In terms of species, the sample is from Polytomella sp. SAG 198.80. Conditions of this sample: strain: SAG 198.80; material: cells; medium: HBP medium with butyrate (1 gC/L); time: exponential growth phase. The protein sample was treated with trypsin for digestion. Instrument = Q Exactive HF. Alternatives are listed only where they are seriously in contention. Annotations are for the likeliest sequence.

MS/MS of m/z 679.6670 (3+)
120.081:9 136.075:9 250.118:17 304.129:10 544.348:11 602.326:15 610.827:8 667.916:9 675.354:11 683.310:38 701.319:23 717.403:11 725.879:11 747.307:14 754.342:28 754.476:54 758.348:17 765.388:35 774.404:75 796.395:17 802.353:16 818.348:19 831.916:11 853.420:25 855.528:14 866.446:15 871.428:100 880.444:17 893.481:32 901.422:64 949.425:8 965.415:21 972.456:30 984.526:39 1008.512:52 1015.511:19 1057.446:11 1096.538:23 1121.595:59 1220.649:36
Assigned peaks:
602.326 → y6
765.388 → y7 +Y
893.481 → y8 +K
1008.512 → y9 +D
1121.595 → y10 +I
1220.649 → y11 +V
610.827 → y11^2
675.354 → y12^2 +E
725.879 → y13^2 +T
774.404 → y14^2 +P
831.916 → y15^2 +D
880.444 → y16^2 +P
871.428 → y16-H2O^2
250.118 → a2
136.075 → immonium Y
Putative peptide: NYPDPTEVIDKYGADALR 99%
Chemical formula: C90H137N23O31 | Calculated mass: 2035.9851 Da | Mass error: -2.9 ppm | Bonds covered: 11 of 17 | Precursor neutral mass: 2035.979 Da | Order not shown by the fragments: N1-Y2, G13-R18
Apparently also in the isolation window: SSFAFAFYM(+15.99)DR [z=2] - y5 747.307, b7 758.348, y6 818.348, y7 965.415